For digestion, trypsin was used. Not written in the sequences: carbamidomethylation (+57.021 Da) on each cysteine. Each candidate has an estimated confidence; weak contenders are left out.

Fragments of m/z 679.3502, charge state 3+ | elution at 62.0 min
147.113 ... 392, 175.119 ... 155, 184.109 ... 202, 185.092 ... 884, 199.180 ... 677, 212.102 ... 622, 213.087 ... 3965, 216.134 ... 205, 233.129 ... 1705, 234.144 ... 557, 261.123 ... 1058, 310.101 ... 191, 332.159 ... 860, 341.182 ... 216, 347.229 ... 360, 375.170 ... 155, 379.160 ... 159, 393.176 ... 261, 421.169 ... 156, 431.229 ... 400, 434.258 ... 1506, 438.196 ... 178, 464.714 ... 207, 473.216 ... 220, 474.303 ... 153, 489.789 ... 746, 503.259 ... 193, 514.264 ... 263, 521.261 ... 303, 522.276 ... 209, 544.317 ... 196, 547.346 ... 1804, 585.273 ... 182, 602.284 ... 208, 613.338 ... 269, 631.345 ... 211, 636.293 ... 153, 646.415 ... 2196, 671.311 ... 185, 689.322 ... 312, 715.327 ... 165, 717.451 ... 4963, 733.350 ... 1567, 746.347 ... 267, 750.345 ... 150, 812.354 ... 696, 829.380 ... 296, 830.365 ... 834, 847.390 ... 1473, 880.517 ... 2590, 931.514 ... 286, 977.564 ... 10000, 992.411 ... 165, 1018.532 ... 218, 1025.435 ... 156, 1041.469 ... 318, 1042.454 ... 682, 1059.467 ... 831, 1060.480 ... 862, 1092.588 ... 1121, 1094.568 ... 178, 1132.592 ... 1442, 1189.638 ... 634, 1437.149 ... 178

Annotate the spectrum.
y9 = 977.564, y7 = 717.451, int PD = 213.087, y8 = 880.517, y6 = 646.415, y5 = 547.346, int PY-CO = 233.129, y4 = 434.258, b8 = 847.390, y10 = 1092.588, int PY = 261.123, int PD-CO = 185.092, int PYA = 332.159, b8-NH3 = 830.365, b10 = 1059.467, b10-NH3 = 1042.454, y11 = 1189.638, b2 = 212.102, y2 = 234.144, int PYAV = 431.229, y1 = 147.113, y3 = 347.229, b10-H2O = 1041.469, b6 = 689.322, b8-H2O = 829.380, b7 = 746.347, int FSGT = 393.176, int PDK = 341.182, int PYAVLS = 631.345, b5 = 602.284, y2-H2O = 216.134, a2 = 184.109, b3-NH3 = 310.101, b6-H2O = 671.311, b5-NH3 = 585.273, b4-NH3 = 438.196

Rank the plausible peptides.
NPDKFSGTPDPYAVLSLSK
Conf.: 99%

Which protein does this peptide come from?
Tricalbin (SMACR_02980, A0A8S8ZX74), residues 445 to 463.

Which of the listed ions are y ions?
y1, y2, y3, y4, y5, y6, y7, y8, y9, y10 and y11.

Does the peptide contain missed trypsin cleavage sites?
The count is 1, after K4.